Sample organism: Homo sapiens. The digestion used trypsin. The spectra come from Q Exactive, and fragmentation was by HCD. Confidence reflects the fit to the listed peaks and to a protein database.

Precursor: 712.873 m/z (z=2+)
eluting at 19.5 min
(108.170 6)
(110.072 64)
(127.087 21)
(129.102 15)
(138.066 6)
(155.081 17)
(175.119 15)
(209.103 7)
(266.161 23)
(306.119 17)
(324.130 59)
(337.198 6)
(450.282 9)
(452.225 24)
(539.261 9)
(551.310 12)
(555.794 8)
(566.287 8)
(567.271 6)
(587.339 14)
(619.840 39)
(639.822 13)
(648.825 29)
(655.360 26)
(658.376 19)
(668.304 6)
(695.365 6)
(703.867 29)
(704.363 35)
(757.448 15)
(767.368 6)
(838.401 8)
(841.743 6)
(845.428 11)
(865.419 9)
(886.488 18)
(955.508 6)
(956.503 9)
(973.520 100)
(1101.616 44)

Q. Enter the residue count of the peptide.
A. Length: 12 residues.

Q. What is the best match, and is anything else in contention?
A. DAHKSEVAHRFK
P(correct): 99%

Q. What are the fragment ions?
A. 973.520 y8 | 110.072 immonium H | 324.130 b3 | 1101.616 y9 | 619.840 y10²⁺ | 704.363 parent-NH3²⁺ | 703.867 parent-H2O²⁺ | 655.360 y11²⁺ | 452.225 b4 | 266.161 HK internal | 658.376 y5 | 886.488 y7 | 306.119 b3-H2O | 757.448 y6 | 129.102 y1-H2O | 587.339 y4 | 639.822 b11²⁺ | 551.310 y9²⁺ | 539.261 b5 | 956.503 y8-NH3 | 450.282 y3 | 838.401 b8 | 566.287 b10²⁺ | 209.103 AH internal | 337.198 AHK internal | 955.508 y8-H2O | 767.368 b7 | 668.304 b6

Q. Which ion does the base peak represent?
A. The ion observed at m/z 973.520 is y8. It represents the last 8 residues (SEVAHRFK), charge 1+.

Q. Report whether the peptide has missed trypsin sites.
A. The count is 2, after K4 and R10.